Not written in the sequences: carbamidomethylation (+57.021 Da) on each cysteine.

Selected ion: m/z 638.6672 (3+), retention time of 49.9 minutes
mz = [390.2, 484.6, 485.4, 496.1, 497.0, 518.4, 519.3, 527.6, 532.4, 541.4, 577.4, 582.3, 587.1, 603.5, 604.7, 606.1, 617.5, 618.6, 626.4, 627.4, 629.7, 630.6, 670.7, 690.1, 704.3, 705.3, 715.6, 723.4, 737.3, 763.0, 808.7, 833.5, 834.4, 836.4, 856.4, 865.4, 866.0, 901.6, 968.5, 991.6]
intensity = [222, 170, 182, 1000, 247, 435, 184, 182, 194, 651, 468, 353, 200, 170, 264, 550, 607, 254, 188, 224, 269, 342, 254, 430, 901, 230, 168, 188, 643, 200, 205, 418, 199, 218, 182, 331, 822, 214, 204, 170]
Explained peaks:
390.2: y4
518.4: y5
519.3: y5+i
532.4: b10-H2O²⁺
541.4: b10²⁺
577.4: y16³⁺ or a6
606.1: b11²⁺
617.5: y6
618.6: y6+i
690.1: b13-H2O²⁺
704.3: y7
705.3: y7+i
763.0: b14²⁺
833.5: y8
834.4: y8+i
865.4: y16²⁺
968.5: b9
Best match: LADAPHSYLLESVQGGEK
Assignment confidence: 0.90
Modified residues: none | Formula: C84H132N22O29 | Theoretical neutral mass: 1912.9531 Da | Cleavages seen: 7 of 17 | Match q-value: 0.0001 | Order taken from the database: L1-A2, D3-L9, G15-K18

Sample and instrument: Experimental condition: organism: Azotobacter chroococcum; strain: NCIMB 8003; material: cells. Proteolysis: trypsin. Instrument = Orbitrap Fusion; fragmentation = CID. Fragment m/z values are accurate only to about 0.5.